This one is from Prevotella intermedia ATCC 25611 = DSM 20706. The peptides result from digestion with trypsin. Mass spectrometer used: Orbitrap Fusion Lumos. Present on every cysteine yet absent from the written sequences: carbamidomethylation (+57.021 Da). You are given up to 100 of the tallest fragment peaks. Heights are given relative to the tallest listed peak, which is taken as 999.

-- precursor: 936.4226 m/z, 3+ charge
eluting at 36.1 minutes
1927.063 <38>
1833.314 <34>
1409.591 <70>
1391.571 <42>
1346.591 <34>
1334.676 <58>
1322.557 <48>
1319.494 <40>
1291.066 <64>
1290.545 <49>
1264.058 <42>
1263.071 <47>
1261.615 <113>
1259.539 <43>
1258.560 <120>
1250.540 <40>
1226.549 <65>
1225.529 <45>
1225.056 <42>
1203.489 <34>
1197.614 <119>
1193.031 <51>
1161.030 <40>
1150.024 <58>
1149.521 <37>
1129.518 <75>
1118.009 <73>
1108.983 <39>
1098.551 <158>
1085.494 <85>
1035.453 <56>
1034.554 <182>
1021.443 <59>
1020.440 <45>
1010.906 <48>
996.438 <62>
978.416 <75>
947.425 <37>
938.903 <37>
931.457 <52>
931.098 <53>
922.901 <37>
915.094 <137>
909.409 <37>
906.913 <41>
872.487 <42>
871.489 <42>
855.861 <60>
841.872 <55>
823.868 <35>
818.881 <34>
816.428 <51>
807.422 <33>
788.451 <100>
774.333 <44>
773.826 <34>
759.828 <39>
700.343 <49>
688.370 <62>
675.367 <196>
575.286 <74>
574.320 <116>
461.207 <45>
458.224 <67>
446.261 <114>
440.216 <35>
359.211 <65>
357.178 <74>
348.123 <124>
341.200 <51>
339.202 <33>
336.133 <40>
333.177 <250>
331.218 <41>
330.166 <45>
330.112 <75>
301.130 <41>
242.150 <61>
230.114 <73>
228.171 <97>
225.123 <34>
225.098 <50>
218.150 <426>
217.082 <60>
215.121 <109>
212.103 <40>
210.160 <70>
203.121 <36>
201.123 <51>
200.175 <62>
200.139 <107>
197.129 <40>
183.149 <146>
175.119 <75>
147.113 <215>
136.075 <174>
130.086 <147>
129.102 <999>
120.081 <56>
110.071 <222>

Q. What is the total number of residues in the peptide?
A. A total of 23 residues.

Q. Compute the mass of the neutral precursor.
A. 2806.246 Da, calculated as (m/z − 1.00728) × 3.

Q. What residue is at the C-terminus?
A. It is lysine (K).

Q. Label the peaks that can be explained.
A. 110.07 = Imm-H | 129.10 = y1-H2O | 130.09 = y1-NH3 | 136.08 = Imm-Y | 147.11 = y1 | 200.14 = y2-H2O | 200.18 = a2 | 201.12 = y2-NH3 | 210.16 = b2-H2O | 212.10 = internal TQ-H2O | 215.12 = y4-NH3++ | 217.08 = internal SE | 218.15 = y2 | 225.10 = internal SH | 228.17 = b2 | 230.11 = internal TQ | 242.15 = internal LQ | 301.13 = internal HY | 330.11 = internal MSE-H2O | 330.17 = internal SEL | 331.22 = a3 | 333.18 = y3 | 341.20 = b3-H2O | 348.12 = internal MSE | 357.18 = internal LQD | 359.21 = b3 | 446.26 = y4 | 458.22 = internal SELQ | 461.21 = internal MSEL | 574.32 = y5 | 575.29 = b5 | 675.37 = y6 | 688.37 = b6 | 773.83 = b13++ | 774.33 = b13++ M+1 | 788.45 = y7 | 816.43 = b7 | 871.49 = y8-CH4SO | 872.49 = y8-CH4SO M+1 | 906.91 = y15-CH4SO++ | 915.09 = p-CH4SO+++ | 931.46 = b8 | 938.90 = y15++ | 1034.55 = y9-CH4SO | 1098.55 = y9 | 1129.52 = b10-CH4SO | 1197.61 = y10-CH4SO | 1258.56 = b11-CH4SO | 1261.62 = y10 | 1290.55 = y21++ | 1322.56 = b11 | 1334.68 = y11-CH4SO | 1391.57 = b12-H2O | 1409.59 = b12

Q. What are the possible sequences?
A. KVMSELQDM[Oxidation]DESHYYM[Oxidation]ITQLDAK (prob. 99%)

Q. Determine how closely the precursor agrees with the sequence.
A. -1.4 ppm, based on a calculated m/z of 936.4239.

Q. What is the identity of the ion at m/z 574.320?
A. Peak at m/z 574.320, assigned y5: the last 5 residues (QLDAK), charge 1+.

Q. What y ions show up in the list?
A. y1, y2, y3, y4, y5, y6, y7, y9, y10, y15 and y21.